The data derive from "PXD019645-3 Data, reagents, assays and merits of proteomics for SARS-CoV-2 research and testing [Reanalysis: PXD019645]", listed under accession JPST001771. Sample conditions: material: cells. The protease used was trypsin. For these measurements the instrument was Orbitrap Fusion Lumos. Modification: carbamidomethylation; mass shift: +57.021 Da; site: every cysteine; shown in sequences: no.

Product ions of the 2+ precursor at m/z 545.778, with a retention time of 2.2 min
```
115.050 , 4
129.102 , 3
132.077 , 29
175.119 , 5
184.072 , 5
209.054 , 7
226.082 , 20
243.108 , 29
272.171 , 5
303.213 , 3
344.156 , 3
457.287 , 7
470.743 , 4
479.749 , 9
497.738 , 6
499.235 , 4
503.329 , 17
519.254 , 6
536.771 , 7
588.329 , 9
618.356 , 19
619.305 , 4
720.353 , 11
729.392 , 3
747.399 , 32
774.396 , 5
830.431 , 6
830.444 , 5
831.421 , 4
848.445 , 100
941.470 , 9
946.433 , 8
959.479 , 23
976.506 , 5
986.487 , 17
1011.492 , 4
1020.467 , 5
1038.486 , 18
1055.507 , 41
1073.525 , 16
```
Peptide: NQTEDSLRK, 99%
Modified residues: none | Chemical formula: C43H75N15O18 | Intensity explained: 55% | Backbone bonds with an ion: 6 of 8 | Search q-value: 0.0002 | Observed mass: 1089.541 Da | Order taken from the database: S6-L7, R8-K9
Interpreted peaks:
```
115.050 , 4 ?
129.102 , 3 y1-H2O
132.077 , 29 ?
175.119 , 5 ?
184.072 , 5 ?
209.054 , 7 ?
226.082 , 20 b2-NH3
243.108 , 29 b2
272.171 , 5 ?
303.213 , 3 y2
344.156 , 3 b3
457.287 , 7 ?
470.743 , 4 ?
479.749 , 9 y8-H2O^2
497.738 , 6 ?
499.235 , 4 ?
503.329 , 17 y4
519.254 , 6 ?
536.771 , 7 precursor-H2O^2
588.329 , 9 ?
618.356 , 19 y5
619.305 , 4 ?
720.353 , 11 ?
729.392 , 3 y6-H2O
747.399 , 32 y6
774.396 , 5 ?
830.431 , 6 y7-H2O
830.444 , 5 ?
831.421 , 4 y7-NH3
848.445 , 100 y7
941.470 , 9 ?
946.433 , 8 ?
959.479 , 23 y8-NH3
976.506 , 5 y8
986.487 , 17 ?
1011.492 , 4 ?
1020.467 , 5 ?
1038.486 , 18 ?
1055.507 , 41 ?
1073.525 , 16 ?
```
Further peaks fit a co-eluting peptide: GSGDGEMGKPR (2+, m/z 545.75): y1 (175.119), y2 (272.171), y4 (457.287), y5 (588.329), y7 (774.396), y9 (946.433)